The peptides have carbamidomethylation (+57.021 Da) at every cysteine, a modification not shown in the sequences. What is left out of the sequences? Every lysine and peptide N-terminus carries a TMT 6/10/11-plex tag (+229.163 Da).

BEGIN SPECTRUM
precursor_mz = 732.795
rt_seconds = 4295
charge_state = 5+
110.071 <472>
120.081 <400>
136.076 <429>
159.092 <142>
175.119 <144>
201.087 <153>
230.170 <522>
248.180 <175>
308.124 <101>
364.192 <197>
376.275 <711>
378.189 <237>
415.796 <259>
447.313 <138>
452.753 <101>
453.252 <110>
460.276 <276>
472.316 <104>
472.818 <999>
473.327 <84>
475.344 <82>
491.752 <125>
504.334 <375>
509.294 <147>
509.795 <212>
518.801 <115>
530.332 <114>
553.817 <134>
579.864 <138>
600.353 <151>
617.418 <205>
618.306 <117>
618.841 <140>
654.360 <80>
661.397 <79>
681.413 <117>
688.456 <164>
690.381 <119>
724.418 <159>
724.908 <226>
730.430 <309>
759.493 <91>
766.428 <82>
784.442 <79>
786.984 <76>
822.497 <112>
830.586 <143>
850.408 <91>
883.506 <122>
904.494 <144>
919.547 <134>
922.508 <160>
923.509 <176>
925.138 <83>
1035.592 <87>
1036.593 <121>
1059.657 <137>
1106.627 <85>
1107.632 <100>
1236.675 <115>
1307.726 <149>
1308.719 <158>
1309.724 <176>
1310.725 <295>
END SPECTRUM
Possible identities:
- VCEHLNLLEKDYFGLLFQDHPEQK (90%)
Share of listed intensity explained: 31% | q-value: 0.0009 | Protein: Band 4.1-like protein 2 (Epb41l2, O70318) | Residues: 240-263 | Residues the ladder does not order: V1-E3, L5-N6, L7-H20, P21-E22
What each peak is:
immonium H: 110.071
immonium F: 120.081
immonium Y: 136.076
intact tag: 230.170
y1+: 376.275
b4++: 378.189
b6++: 491.752
y2+: 504.334
b3+: 618.306
y4+: 730.430

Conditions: Taxonomy: Mus musculus. Sample conditions: strain: C57BL/6N; sex: male and female mixed in TMT set. Protease for the digest: trypsin. Acquisition details: instrument Orbitrap Exploris 240, fragmentation HCD.